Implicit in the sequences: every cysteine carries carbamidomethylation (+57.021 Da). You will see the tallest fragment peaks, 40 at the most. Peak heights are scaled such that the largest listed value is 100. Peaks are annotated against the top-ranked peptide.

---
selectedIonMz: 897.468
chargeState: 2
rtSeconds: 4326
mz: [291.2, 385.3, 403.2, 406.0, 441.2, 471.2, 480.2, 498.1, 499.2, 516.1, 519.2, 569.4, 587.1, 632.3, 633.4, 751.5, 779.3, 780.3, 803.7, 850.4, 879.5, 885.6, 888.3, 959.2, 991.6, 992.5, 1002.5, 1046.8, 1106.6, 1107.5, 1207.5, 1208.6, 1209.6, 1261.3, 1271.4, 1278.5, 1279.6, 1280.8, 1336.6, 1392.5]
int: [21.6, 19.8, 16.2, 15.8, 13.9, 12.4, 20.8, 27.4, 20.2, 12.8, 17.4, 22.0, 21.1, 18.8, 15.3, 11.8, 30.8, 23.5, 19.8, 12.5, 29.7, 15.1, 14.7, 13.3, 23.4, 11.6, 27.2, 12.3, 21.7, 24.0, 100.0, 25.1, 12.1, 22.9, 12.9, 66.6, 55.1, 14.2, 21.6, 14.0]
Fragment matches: 291.2: y3 +GSK, 406.0: y4 +D, 519.2: y5 +I, 632.3: y6 +L, 779.3: y7 +F, 991.6: y9 +LV, 1106.6: y10 +D, 1207.5: y11 +T, 1278.5: y12 +A, 403.2: b6, 516.1: b7 +L, 587.1: b8 +A, 498.1: b7-H2O, 569.4: b8-H2O, 992.5: y9 13C, 1208.6: y11 13C, 1279.6: y12 13C
Candidates, best first:
  SGGGGSLATDLVFLIDGSK (confidence 0.99)
Mods: none
Molecular formula: C78H128N20O28
Calculated monoisotopic mass: 1792.9207 Da
Intensity explained: 56%
Bonds covered: 10 of 18
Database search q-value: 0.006
Order taken from the database: S1-S6, L11-V12, G17-K19

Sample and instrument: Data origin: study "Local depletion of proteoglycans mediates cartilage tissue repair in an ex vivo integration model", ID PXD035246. organism=Sus scrofa domesticus. Recorded for this sample: material: articular cartilage explant; medium: SILAC DMEM with 10% dialyzed FBS, heavy arginine and lysine. The peptides come from proteins digested with trypsin. Which instrument and fragmentation? Orbitrap Fusion Lumos and HCD. Fragments were measured at unit resolution, so match them within 0.5 m/z.